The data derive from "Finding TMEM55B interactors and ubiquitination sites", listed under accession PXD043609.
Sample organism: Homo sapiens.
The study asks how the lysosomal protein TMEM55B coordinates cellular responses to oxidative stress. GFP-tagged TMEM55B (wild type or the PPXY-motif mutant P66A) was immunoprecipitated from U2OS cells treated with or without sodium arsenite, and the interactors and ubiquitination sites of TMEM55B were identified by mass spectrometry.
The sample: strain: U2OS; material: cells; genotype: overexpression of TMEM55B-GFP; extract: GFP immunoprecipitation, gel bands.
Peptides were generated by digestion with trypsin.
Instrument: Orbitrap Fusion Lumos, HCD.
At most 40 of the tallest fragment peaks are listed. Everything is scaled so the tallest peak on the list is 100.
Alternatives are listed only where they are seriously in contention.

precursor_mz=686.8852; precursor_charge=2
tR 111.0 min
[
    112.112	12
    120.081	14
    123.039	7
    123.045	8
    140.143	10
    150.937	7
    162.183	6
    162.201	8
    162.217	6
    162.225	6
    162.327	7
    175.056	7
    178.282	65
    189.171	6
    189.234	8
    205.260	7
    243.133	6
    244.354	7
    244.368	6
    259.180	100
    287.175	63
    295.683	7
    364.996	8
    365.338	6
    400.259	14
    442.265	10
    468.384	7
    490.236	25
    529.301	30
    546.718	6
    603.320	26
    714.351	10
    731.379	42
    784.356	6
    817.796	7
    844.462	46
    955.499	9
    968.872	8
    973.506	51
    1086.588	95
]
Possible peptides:
#1 (+26)-FLLELQISNNR - leaning
Observed mass: 1371.756 Da
Peak labels: {"120.081": "imm F", "243.133": "int(LE)", "259.180": "a(2)+", "287.175": "b(2)+", "400.259": "b(3)+", "442.265": "int(LQIS)", "490.236": "y(4)+", "529.301": "b(4)+", "603.320": "y(5)+", "714.351": "y(6)-NH3+", "731.379": "y(6)+", "844.462": "y(7)+", "955.499": "y(8)-H2O+", "973.506": "y(8)+", "1086.588": "y(9)+"}